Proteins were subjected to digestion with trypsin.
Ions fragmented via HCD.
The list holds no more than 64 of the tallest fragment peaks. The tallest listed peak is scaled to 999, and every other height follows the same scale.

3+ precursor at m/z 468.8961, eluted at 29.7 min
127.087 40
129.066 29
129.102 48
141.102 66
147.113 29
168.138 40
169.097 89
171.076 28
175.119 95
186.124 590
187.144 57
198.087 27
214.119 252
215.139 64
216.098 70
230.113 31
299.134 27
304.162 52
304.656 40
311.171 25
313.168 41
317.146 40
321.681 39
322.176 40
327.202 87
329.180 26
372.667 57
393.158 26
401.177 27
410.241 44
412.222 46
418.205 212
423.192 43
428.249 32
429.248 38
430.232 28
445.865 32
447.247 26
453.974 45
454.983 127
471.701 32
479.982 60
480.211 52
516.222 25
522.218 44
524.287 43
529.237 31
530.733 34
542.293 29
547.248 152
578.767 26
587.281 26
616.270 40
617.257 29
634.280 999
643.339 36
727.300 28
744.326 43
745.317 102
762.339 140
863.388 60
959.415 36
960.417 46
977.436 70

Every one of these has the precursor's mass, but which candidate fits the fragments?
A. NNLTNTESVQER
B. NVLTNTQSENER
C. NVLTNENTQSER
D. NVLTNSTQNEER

The peptide is NVLTNTQSENER (B). Matches among the b and y ions: 2 for A, 13 for B, 8 for C and 9 for D.

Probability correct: 0.99
Fragment matches: y1 at 175.119, a2 at 186.124, int(LT-CO) at 187.144, int(TN-H2O) at 198.087, b2 at 214.119, int(LT) at 215.139, int(TN) at 216.098, int(TQ) at 230.113, int(TNT-H2O) at 299.134, y2 at 304.162, int(LTN-H2O) at 311.171, int(TNT) at 317.146, b3 at 327.202, int(LTN) at 329.180, y6-H2O++ at 372.667, y3-NH3 at 401.177, b4-H2O at 410.241, y3 at 418.205, y7-H2O++ at 423.192, b4 at 428.249, int(LTNT) at 430.232, y8-H2O++ at 480.211, b5-H2O at 524.287, y4-H2O at 529.237, y9-H2O++ at 530.733, b5 at 542.293, y4 at 547.248, y10-H2O++ at 587.281, y5-H2O at 616.270, y5-NH3 at 617.257, y5 at 634.280, b6 at 643.339, y6-H2O at 744.326, y6-NH3 at 745.317, y6 at 762.339, y7 at 863.388, y8-H2O at 959.415, y8 at 977.436